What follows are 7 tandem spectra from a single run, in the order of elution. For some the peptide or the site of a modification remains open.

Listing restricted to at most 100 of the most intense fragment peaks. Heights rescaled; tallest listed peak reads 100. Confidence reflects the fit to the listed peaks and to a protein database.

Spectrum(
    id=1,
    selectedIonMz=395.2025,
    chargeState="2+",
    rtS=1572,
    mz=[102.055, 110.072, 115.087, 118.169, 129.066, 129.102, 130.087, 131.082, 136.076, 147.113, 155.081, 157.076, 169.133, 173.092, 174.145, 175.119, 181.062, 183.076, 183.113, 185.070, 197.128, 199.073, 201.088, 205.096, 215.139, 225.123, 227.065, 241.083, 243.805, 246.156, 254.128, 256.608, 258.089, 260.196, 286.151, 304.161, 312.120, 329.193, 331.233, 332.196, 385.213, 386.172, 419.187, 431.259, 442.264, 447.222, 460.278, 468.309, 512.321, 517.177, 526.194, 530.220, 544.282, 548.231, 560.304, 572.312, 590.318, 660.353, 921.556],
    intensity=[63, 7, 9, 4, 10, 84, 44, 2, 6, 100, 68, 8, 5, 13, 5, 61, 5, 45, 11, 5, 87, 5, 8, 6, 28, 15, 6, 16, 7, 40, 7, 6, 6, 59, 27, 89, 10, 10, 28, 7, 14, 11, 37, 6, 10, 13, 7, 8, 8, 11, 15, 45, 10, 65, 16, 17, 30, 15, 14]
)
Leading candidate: EAEEALK
Probability: 95%
Modified residues: none; Molecular formula: C33H56N8O14; Backbone bonds with an ion: 6 of 6
Assignments: {"y1": 147.113, "y2": 260.196, "y3": 331.233, "y4": 460.278, "y6": 660.353, "b2": 201.088, "y1-H2O": 129.102, "y1-NH3": 130.087, "y4-H2O": 442.264, "b2-H2O": 183.076, "b3-H2O": 312.120, "a1": 102.055, "a2": 173.092}

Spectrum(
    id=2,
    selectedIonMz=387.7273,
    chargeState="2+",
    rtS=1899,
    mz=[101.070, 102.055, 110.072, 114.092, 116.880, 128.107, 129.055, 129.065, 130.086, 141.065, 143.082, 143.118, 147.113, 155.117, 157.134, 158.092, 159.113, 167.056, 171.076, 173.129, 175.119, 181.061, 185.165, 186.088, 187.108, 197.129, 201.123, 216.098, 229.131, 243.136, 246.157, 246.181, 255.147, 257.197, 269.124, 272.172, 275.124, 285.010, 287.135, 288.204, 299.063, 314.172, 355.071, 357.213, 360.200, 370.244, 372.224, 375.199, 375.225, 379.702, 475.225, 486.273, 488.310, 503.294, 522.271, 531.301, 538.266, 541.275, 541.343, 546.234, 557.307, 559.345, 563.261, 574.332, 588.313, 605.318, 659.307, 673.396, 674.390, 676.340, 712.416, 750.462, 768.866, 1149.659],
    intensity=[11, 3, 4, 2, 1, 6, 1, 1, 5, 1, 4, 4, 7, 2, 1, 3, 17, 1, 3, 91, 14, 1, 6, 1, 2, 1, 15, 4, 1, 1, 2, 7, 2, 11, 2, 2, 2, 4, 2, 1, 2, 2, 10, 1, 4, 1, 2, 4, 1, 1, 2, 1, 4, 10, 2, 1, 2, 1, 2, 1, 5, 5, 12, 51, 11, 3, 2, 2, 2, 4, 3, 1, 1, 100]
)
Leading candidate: TVANTLR
Probability: 85%
Modified residues: none; Molecular formula: C32H59N11O11; Backbone bonds with an ion: 5 of 6
Assignments: {"y1": 175.119, "y2": 288.204, "y4": 503.294, "y5": 574.332, "y6": 673.396, "b2": 201.123, "y1-NH3": 158.092, "y3-NH3": 372.224, "y4-NH3": 486.273, "y5-NH3": 557.307, "a2": 173.129, "internal ANT-H2O": 269.124, "internal ANT": 287.135}

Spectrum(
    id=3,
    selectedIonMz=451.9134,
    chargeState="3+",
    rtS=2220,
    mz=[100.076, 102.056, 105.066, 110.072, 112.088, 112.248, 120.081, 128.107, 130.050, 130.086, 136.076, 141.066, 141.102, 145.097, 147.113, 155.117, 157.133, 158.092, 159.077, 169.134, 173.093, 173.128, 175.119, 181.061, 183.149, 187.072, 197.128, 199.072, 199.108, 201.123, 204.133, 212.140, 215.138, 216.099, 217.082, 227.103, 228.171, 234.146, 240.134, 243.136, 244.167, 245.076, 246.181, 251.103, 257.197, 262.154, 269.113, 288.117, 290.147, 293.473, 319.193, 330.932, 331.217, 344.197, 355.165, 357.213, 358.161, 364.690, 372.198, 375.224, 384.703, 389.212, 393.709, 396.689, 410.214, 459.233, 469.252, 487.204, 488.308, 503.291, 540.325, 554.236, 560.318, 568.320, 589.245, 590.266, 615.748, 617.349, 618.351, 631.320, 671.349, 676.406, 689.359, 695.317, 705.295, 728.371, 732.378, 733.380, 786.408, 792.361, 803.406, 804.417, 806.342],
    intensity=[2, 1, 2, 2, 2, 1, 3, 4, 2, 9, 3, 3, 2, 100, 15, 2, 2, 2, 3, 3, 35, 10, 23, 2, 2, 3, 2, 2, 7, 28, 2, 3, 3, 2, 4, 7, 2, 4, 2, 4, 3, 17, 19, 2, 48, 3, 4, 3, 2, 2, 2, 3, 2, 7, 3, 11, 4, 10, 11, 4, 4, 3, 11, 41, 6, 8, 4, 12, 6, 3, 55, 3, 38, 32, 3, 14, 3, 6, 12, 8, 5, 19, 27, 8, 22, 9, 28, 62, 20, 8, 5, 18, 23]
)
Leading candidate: no confident match
Seems to contain ions of: TADEIEVK [z=2] - y1 147.113, b2 173.093, y2 246.181, b3 288.117, y3 375.224, y4 488.308, y5 617.349, y6 732.378

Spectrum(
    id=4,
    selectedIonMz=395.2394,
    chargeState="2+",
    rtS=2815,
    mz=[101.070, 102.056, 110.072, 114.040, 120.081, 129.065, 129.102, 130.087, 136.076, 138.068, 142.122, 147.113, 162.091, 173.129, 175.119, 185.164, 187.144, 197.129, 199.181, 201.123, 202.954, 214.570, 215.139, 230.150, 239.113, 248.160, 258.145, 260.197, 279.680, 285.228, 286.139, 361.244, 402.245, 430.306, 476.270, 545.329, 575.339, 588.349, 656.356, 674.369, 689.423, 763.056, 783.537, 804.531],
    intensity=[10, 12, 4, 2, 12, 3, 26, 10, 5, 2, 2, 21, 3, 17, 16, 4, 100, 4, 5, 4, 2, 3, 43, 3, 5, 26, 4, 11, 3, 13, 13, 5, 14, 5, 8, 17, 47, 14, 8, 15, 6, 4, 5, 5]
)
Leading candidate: TIVDTIK
Probability: 90%
Modified residues: none; Molecular formula: C35H64N8O12; Backbone bonds with an ion: 5 of 6
Assignments: {"y1": 147.113, "y2": 260.197, "y3": 361.244, "y4": 476.270, "y5": 575.339, "b2": 215.139, "y1-H2O": 129.102, "y1-NH3": 130.087, "b2-H2O": 197.129, "a2": 187.144}

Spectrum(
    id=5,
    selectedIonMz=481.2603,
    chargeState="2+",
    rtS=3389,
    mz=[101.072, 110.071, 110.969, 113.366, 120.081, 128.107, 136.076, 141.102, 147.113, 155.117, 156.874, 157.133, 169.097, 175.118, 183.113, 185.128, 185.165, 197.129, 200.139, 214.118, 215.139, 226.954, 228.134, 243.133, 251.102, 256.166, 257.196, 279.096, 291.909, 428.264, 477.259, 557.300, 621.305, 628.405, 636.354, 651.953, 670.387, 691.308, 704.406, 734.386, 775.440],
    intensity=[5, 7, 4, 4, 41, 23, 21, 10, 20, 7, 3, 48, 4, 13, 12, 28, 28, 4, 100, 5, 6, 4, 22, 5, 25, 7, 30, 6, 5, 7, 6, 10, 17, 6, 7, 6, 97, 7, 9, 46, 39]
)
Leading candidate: unidentified

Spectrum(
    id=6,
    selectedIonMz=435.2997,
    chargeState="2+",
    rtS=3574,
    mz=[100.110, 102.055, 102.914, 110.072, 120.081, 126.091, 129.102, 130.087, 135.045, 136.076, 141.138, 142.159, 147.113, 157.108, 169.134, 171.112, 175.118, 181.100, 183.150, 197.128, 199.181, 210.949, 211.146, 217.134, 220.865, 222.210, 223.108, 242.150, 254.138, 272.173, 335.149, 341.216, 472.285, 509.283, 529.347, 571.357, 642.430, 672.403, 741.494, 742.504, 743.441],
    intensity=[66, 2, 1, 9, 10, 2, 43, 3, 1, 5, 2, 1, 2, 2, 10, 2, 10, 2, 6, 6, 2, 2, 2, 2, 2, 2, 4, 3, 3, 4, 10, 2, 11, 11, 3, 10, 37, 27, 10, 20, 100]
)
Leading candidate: KVIIGLAR
Probability: 85%
Modified residues: none; Molecular formula: C40H76N12O9; Backbone bonds with an ion: 4 of 7
Assignments: {"y1": 175.118, "y5": 529.347, "y6": 642.430, "y7": 741.494, "y1-H2O": 157.108, "b2-NH3": 211.146}

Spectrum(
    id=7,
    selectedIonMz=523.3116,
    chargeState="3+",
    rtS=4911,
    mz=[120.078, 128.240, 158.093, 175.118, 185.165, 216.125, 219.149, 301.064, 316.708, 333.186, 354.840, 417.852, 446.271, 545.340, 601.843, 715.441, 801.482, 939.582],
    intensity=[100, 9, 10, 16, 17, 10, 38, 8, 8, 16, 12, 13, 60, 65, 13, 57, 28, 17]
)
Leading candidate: VIANLDQVGLVLTGR
Probability: 90%
Modified residues: none; Molecular formula: C69H122N20O21; Backbone bonds with an ion: 5 of 14
Assignments: {"y1": 175.118, "y3": 333.186, "y4": 446.271, "y5": 545.340, "y7": 715.441, "y1-NH3": 158.093, "a2": 185.165}

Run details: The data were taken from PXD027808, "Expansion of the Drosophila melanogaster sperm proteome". The sample analysed here came from Drosophila melanogaster. Sample conditions: strain: w1118; material: sperm from seminal vesicles; time: 7 days old; medium: cornmeal medium. Digestion: trypsin. Instrument for these spectra: Q Exactive.